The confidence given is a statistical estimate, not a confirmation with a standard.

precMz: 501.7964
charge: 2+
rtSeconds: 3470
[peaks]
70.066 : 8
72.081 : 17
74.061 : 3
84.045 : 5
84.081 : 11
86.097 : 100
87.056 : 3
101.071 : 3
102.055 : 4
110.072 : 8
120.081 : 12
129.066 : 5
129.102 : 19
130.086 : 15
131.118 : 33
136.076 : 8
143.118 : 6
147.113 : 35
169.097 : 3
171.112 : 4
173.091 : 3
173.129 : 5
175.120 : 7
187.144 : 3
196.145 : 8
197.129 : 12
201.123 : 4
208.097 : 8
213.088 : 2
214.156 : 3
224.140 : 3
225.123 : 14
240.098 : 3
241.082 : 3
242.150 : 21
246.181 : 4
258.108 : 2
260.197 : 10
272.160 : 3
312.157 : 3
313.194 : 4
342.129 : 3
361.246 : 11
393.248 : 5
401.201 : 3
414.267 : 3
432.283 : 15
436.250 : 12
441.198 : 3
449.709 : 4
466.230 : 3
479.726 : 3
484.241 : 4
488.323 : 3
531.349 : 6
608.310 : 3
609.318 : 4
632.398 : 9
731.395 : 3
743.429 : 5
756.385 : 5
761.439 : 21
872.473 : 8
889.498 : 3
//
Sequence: LQETVATLK
Assignment confidence: confident, 99%
Elemental formula: C44H79N11O15
Calculated monoisotopic mass: 1001.5757 Da
Precursor error: +2.5 ppm
Explained intensity: 69%
Taxon: Caenorhabditis elegans
Neutral mass: 1001.578 Da
Ions assigned: 72.081 immonium V | 74.061 immonium T | 84.045 immonium E-H2O | 84.081 immonium K-NH3 | 86.097 immonium L/I | 101.071 immonium Q | 102.055 immonium E | 129.102 y1-H2O | 130.086 y1-NH3 | 143.118 internal VA-CO | 147.113 y1 | 171.112 internal VA | 173.091 internal AT | 173.129 internal TV-CO | 201.123 internal TV | 214.156 a2 | 224.140 b2-H2O | 225.123 b2-NH3 | 240.098 internal QE-H2O | 242.150 b2 | 258.108 internal QE | 260.197 y2 | 272.160 internal TVA | 361.246 y3 | 401.201 internal ETVA | 414.267 y4-H2O | 432.283 y4 | 436.250 y8-H2O²⁺ | 531.349 y5 | 632.398 y6 | 743.429 y7-H2O | 761.439 y7 | 872.473 y8-NH3 | 889.498 y8

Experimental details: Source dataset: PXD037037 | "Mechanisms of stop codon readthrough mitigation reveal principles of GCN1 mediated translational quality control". Organisms in this study: Caenorhabditis elegans and Homo sapiens. Enzymatic digestion was performed using trypsin. Tandem mass spectra were obtained on Q Exactive HF by means of HCD fragmentation.